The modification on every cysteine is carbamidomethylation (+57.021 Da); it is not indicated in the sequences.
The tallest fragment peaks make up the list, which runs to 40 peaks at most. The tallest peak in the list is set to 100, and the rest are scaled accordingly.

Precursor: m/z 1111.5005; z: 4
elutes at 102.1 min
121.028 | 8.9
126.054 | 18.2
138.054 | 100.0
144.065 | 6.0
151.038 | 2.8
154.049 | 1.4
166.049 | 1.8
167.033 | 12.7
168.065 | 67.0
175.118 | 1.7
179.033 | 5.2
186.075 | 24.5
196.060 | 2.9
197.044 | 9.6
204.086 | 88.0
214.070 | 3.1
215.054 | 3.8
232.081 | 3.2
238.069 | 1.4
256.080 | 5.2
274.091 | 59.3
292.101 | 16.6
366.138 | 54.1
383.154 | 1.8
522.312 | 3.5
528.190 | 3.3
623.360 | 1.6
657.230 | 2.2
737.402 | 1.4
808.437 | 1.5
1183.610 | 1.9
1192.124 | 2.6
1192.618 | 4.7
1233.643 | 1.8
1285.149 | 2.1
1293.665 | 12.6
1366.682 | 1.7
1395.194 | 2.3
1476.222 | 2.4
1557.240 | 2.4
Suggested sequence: LGLSFNSISAVDN[Glycan:HexNAc4Hex5Fuc1NeuAc1]GSLANTPHLR, probability 90%
Molecular formula: C182H296N36O91 | Calculated mass: 4441.9641 Da | Share of listed intensity explained: 84% | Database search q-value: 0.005 | Protein match: Decorin (DCN, P07585) | Residues: 250-272 | Neutral mass: 4441.973 Da | Order not shown by the fragments: L1-L16, P20-L22
Annotation:
ion	m/z
HexNAc fragment oxonium	138.054
HexNAc fragment oxonium	144.065
HexNAc-2H2O oxonium	168.065
y1	175.118
HexNAc-H2O oxonium	186.075
HexNAc oxonium	204.086
NeuAc-H2O oxonium	274.091
NeuAc oxonium	292.101
HexHexNAc oxonium	366.138
y4	522.312
Hex2HexNAc oxonium	528.190
y5	623.360
HexHexNAcNeuAc oxonium	657.230
y6	737.402
y7	808.437
Y0(2+)	1192.124
Y0(2+) M+1	1192.618
Y1(2+)	1293.665
Y1+Fuc(2+)	1366.682
Y2(2+)	1395.194
Y3(2+)	1476.222
Y4(2+)	1557.240

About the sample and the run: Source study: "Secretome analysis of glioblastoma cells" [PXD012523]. The specimen is from Homo sapiens. Conditions of this sample: strain: LN308 glioblastoma cell line; material: conditioned medium (secretome); medium: serum-free DMEM; extract: ethanol-precipitated proteins, tryptic digest. Peptides were produced with trypsin as the protease. Tandem mass spectra were obtained on Q Exactive by means of HCD fragmentation.